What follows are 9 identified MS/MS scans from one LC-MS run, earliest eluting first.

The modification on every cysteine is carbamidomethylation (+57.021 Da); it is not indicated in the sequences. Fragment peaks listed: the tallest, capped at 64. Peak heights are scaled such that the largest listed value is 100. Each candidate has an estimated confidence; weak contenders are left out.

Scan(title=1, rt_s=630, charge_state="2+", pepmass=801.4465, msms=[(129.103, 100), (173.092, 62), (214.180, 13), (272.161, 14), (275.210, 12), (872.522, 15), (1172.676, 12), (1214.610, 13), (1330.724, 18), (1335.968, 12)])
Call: TAVSAGDKAAAEAALKK
Estimated probability: 90%
Mods: none
Matched intensity: 91%
Fragment matches:
129.103: y1-H2O
173.092: b2
1330.724: y14
872.522: y9
272.161: b3
1214.610: b14
275.210: y2
1172.676: y12

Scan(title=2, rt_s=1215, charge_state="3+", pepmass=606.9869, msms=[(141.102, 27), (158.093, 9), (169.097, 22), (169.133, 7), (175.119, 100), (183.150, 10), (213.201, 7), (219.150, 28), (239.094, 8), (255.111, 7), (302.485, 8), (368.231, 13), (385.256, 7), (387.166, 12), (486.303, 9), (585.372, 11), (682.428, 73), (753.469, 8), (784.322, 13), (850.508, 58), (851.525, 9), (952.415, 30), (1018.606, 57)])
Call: DRDREEPAPAPVTPLR
Estimated probability: 99%
Mods: none
Matched intensity: 85%
Fragment matches:
175.119: y1
682.428: y6
850.508: y8
1018.606: y10
952.415: b8-NH3
141.102: int PA-CO
169.097: int PA
784.322: b6-NH3
368.231: y3-NH3
387.166: b3
585.372: y5
486.303: y4
158.093: y1-NH3
753.469: y7
385.256: y3
255.111: b2-NH3

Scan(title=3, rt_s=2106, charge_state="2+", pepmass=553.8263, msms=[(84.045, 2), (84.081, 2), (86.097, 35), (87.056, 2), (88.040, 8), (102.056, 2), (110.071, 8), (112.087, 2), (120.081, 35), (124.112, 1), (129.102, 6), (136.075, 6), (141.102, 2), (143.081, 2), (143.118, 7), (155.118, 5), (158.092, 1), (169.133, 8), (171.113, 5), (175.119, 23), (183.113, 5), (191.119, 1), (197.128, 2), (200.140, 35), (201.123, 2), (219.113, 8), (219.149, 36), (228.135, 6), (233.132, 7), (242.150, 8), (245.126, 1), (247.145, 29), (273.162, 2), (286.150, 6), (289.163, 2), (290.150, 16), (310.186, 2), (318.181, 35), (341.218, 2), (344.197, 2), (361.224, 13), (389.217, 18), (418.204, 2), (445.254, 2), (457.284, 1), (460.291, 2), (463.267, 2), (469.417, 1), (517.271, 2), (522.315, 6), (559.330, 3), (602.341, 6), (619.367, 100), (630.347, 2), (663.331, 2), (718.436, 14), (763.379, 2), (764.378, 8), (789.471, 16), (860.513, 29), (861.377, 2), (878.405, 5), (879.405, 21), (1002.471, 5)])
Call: VFAAVPPLHR
Estimated probability: 99%
Mods: none
Matched intensity: 74%
Fragment matches:
619.367: y5
219.149: a2
318.181: b3
120.081: immonium F
86.097: immonium L/I
860.513: y8
247.145: b2
175.119: y1
389.217: b4
290.150: int FAA
789.471: y7
718.436: y6
361.224: a4
242.150: int AAV
110.071: immonium H
219.113: int FA
169.133: int VP-CO
143.118: int AV-CO
522.315: y4
602.341: y5-NH3
171.113: int AV
310.186: y5(2+)
112.087: immonium R-NH3
197.128: int VP
445.254: int PPLH
143.081: int AA
158.092: y1-NH3
191.119: int FA-CO

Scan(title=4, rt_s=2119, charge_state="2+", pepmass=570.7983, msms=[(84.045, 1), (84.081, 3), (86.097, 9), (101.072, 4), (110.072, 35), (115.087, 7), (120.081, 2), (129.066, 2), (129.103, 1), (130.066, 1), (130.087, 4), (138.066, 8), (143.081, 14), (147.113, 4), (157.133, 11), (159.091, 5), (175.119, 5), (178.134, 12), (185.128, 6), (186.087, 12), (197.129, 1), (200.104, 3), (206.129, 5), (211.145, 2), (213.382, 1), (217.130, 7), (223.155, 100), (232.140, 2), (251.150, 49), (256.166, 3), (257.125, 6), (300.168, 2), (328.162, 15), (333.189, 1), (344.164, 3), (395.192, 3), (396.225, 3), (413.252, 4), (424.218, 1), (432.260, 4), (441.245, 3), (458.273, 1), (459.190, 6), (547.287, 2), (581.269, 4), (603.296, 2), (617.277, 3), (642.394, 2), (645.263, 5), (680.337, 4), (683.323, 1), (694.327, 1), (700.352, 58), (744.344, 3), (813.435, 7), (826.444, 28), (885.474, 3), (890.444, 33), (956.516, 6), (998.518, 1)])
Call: AAGQIPGWQGR
Estimated probability: 99%
Mods: none
Matched intensity: 28%
Fragment matches:
700.352: y6
328.162: b4
143.081: b2
86.097: immonium L/I
115.087: a2
813.435: y7
257.125: int AGQ
159.091: immonium W
175.119: y1
101.072: immonium Q
413.252: a5
396.225: int GQIP
441.245: b5
200.104: b3
300.168: a4
232.140: y2
603.296: y5
683.323: y6-NH3
424.218: b5-NH3
998.518: y9
84.045: immonium Q-NH3
Apparently also in the isolation window: HIPVM[+15.9949]DWVK/2 at m/z 570.80, with y1 147.113, b2 251.150, y3 432.260, y4 547.287, y5 694.327, y7 890.444

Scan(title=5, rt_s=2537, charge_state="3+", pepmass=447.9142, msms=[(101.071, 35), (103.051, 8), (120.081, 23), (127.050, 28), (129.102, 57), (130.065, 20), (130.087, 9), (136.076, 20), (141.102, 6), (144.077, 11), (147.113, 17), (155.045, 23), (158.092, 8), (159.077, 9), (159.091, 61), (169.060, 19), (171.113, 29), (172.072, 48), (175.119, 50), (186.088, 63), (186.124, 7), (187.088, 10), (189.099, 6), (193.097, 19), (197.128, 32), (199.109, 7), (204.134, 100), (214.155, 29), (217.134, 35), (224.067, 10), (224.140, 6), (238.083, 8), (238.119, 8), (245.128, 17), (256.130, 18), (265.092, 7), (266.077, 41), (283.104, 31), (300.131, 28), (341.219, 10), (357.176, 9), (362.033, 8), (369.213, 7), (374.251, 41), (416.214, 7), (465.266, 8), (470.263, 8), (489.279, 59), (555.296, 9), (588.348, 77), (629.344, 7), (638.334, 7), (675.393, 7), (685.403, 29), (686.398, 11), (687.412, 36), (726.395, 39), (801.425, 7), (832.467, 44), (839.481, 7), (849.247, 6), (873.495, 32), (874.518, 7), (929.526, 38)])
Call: NGQLPFLRPDGK
Estimated probability: 99%
Mods: none
Matched intensity: 38%
Fragment matches:
204.134: y2
129.102: y1-H2O
172.072: b2
832.467: y7
726.395: int PFLRPD
929.526: y8
101.071: immonium Q
283.104: b3-NH3
685.403: y6
300.131: b3
120.081: immonium F
155.045: b2-NH3
147.113: y1
144.077: a2
130.087: y1-NH3
555.296: y5-NH3
465.266: y8(2+)
186.124: y2-H2O
416.214: y4
Apparently also in the isolation window: TPSAIWVVDAKR/3 at m/z 448.25, with y1 175.119, b2 199.109, b4 357.176, y3 374.251, b5 470.263, y4 489.279, y5 588.348, y6 687.412, y7 873.495

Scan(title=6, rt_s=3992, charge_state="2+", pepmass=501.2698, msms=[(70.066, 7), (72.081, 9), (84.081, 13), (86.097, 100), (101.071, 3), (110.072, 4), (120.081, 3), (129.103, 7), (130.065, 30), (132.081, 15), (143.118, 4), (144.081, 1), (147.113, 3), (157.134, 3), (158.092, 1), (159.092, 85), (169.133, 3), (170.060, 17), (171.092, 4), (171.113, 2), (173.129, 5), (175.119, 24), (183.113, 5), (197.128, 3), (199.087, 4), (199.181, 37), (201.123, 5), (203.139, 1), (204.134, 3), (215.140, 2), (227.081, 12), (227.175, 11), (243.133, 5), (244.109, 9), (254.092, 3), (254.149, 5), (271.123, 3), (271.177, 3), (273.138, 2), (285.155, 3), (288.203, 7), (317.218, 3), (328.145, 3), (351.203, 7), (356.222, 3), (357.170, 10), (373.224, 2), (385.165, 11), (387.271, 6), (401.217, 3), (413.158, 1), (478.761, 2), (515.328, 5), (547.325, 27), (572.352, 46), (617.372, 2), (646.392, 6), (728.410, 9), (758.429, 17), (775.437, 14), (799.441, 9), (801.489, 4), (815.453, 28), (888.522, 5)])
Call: WGWGQVIR
Estimated probability: 99%
Mods: none
Matched intensity: 50%
Fragment matches:
86.097: immonium L/I
159.092: immonium W
572.352: y5
815.453: y7
175.119: y1
758.429: y6
244.109: b2
72.081: immonium V
288.203: y2
387.271: y3
515.328: y4
101.071: immonium Q
285.155: int GQV
271.177: y2-NH3
158.092: y1-NH3
Apparently also in the isolation window: LLEVPVGFK/2 at m/z 501.31, with y1 147.113, b2 227.175, y3 351.203, y5 547.325, y6 646.392, y7 775.437, y8 888.522

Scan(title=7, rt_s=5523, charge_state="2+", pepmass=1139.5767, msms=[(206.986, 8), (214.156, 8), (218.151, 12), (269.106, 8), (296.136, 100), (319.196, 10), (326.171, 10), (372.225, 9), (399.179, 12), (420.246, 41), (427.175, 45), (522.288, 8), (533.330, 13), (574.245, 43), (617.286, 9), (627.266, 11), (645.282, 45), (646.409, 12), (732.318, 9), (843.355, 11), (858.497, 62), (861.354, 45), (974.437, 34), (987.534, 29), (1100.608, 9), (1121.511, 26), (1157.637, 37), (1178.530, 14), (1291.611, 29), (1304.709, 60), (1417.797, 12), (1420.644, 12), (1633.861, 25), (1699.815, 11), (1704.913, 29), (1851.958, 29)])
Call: TGHMFASEIFGIEPDLITTAK
Estimated probability: 99%
Mods: none
Matched intensity: 95%
Fragment matches:
296.136: b3
858.497: y8
1304.709: y12
645.282: b6
427.175: b4
861.354: b8
574.245: b5
420.246: y4
1157.637: y11
974.437: b9
987.534: y9
1291.611: b12
1851.958: y17
1704.913: y16
1121.511: b10
1633.861: y15
1178.530: b11
533.330: y5
1417.797: y13
646.409: y6
218.151: y2
1420.644: b13
399.179: a4
627.266: b6-H2O
843.355: b8-H2O
319.196: y3
326.171: int PDL
1100.608: y10
732.318: b7
617.286: a6
269.106: int HM

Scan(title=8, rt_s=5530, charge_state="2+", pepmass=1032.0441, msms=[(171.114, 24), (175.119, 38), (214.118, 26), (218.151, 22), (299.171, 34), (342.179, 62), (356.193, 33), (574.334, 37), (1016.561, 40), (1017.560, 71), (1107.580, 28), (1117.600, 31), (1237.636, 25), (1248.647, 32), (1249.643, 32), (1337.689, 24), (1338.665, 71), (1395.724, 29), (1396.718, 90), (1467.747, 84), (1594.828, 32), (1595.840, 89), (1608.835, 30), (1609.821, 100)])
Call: AVQGLGAAFMTPQTMAVITR
Estimated probability: 90%
Mods: none
Matched intensity: 30%
Fragment matches:
1016.561: y9
175.119: y1
299.171: b3
356.193: b4
1249.643: y11 13C
1594.828: y15
1248.647: y11
1117.600: y10
1395.724: y12
171.114: b2
Apparently also in the isolation window: VNQIGTLTETFDAVSLAQR/2 at m/z 1032.04, with b2 214.118, b3 342.179, y5 574.334, y10 1107.580, y15 1608.835

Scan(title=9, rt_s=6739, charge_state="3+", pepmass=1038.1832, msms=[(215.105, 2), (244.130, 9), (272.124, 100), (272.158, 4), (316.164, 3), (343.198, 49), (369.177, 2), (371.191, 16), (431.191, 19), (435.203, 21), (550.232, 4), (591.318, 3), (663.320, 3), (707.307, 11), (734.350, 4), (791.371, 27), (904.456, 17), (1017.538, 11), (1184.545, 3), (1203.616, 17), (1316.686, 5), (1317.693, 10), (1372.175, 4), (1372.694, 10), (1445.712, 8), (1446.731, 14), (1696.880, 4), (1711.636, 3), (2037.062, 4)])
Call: VGDVPAFDFEPKDHLELGELLGAIDMER
Estimated probability: 90%
Mods: none
Matched intensity: 77%
Fragment matches:
272.124: b3
343.198: a4
791.371: y7
435.203: y3
431.191: int PAFD
904.456: y8
371.191: b4
707.307: int PAFDFE
1017.538: y9
244.130: a3
1316.686: y12
550.232: y4
734.350: y6
316.164: int PAF
663.320: y5
369.177: int GDVP

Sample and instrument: This sample is of Microbacterium sp. origin. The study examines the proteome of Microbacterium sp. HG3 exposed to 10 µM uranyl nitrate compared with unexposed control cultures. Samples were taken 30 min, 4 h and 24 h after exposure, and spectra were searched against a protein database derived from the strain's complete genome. Proteins were separated by SDS-PAGE, gel bands were excised and digested with trypsin, and peptides were analysed by nanoLC-MS/MS with a 180-min gradient on a Q Exactive HF. Enzyme used for proteolysis: trypsin. These spectra were measured on Q Exactive HF.